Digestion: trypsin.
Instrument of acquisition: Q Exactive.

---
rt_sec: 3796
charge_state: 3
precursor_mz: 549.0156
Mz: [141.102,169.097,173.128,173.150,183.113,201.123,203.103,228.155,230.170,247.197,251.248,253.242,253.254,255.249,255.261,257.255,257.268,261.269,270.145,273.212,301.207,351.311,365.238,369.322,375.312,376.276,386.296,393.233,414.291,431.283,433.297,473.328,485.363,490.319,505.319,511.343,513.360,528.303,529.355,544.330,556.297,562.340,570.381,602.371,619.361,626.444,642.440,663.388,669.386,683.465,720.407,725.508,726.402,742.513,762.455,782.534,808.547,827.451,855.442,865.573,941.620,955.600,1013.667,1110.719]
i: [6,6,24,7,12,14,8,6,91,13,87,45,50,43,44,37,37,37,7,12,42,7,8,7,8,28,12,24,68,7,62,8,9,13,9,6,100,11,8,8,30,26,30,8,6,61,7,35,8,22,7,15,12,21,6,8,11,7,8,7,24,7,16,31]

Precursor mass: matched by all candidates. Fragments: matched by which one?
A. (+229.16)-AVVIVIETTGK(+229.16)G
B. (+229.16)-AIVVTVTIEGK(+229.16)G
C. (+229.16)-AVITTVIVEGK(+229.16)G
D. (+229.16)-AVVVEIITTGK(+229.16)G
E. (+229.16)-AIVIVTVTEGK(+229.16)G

(+229.16)-AIVIVTVTEGK(+229.16)G, choice E. The b and y ion matches total 3 for A, 6 for B, 5 for C, 3 for D and 9 for E.

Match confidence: very high, 99%
Labelled peaks:
intact tag 230.17
a1 273.21
b1 301.21
a2 386.30
b2 414.29
y2 433.30
a3 485.36
y3 490.32
b3 513.36
internal EGK(+229.16) 544.33
y4 619.36
b4 626.44
y5 720.41
b5 725.51
b6-H2O 808.55